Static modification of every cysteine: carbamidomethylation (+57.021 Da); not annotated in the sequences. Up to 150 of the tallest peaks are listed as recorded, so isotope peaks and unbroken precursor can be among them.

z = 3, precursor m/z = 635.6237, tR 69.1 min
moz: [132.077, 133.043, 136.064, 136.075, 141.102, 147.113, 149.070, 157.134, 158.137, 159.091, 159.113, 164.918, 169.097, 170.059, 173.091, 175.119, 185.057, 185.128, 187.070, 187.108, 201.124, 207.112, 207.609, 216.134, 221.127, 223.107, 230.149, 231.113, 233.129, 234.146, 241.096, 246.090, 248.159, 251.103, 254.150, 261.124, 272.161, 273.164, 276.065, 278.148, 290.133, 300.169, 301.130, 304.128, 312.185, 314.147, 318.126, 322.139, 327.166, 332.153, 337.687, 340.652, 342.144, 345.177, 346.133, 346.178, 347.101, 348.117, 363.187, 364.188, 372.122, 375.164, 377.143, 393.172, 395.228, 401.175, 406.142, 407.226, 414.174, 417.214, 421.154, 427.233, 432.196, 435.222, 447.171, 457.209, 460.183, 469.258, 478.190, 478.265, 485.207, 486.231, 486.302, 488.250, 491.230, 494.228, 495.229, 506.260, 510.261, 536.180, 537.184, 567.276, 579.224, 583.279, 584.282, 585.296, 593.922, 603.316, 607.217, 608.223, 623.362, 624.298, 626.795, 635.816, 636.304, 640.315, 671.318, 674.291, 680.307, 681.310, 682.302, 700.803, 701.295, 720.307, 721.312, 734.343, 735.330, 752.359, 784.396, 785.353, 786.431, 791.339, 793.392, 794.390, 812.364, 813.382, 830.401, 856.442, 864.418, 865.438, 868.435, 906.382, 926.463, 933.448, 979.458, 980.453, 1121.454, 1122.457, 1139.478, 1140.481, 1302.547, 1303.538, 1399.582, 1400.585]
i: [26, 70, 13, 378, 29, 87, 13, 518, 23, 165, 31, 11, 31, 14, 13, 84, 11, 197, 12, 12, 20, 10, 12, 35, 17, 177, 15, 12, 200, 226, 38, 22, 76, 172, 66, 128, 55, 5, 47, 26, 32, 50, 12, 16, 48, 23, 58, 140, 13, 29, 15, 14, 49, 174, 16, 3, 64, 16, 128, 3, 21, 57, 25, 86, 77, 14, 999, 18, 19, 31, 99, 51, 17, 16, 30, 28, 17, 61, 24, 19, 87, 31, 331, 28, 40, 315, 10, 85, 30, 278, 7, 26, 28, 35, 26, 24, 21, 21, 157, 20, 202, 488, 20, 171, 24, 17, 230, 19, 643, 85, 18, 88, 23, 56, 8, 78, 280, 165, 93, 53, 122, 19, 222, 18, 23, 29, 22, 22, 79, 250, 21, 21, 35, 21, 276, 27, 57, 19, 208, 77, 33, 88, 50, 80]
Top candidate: AISYAPYCDAIWMESK (secure)
Calculated mass: 1903.8485 Da
Error: +0.4 ppm
Intensity explained: 45%
Backbone bonds with an ion: 14 of 15
Protein: Isocitrate lyase (SMACR_04370, A0A8S8ZJP5)
Order not shown by the fragments: A1-I2
Annotation: 133.043 -> imm(C(cam)); 136.075 -> imm(Y); 147.113 -> y1; 157.134 -> a2; 158.137 -> a2 isotope; 159.091 -> imm(W); 173.091 -> y3-H2O++; 185.128 -> b2; 216.134 -> y2-H2O; 234.146 -> y2; 254.150 -> b3-H2O; 272.161 -> b3; 273.164 -> b3 isotope; 304.128 -> int. SYA-H2O; 322.139 -> int. SYA; 340.652 -> y5++; 345.177 -> y3-H2O; 346.178 -> int. ISY-H2O; 347.101 -> int. CDA; 363.187 -> y3; 364.188 -> int. ISY; 407.226 -> a4; 417.214 -> b4-H2O; 421.154 -> int. PYC; 435.222 -> b4; 447.171 -> int. WME; 460.183 -> int. CDAI; 478.265 -> a5; 486.231 -> int. DAIW; 488.250 -> b5-H2O; 494.228 -> y4; 495.229 -> y4 isotope; 506.260 -> b5; 536.180 -> int. PYCD; 537.184 -> int. PYCD isotope; 585.296 -> b6-H2O; 603.316 -> b6; 607.217 -> int. PYCDA; 608.223 -> int. PYCDA isotope; 680.307 -> y5; 681.310 -> y5 isotope; 720.307 -> int. PYCDAI; 721.312 -> int. PYCDAI isotope; 793.392 -> y6; 794.390 -> y6 isotope; 864.418 -> y7; 979.458 -> y8; 980.453 -> y8 isotope; 1139.478 -> y9; 1140.481 -> y9 isotope; 1302.547 -> y10

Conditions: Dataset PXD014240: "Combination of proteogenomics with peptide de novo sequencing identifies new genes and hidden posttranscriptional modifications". This sample is of Sordaria macrospora origin. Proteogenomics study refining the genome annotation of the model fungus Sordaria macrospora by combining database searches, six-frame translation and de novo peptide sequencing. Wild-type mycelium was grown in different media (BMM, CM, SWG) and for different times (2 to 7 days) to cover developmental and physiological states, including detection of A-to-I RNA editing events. Sample conditions: strain: R19027 (wild type); genotype: wild type; genome: PRJNA391581; material: mycelium; time: 7 days; medium: BMM liquid medium; method: trypsin digestion, pH 8. The protease used was trypsin.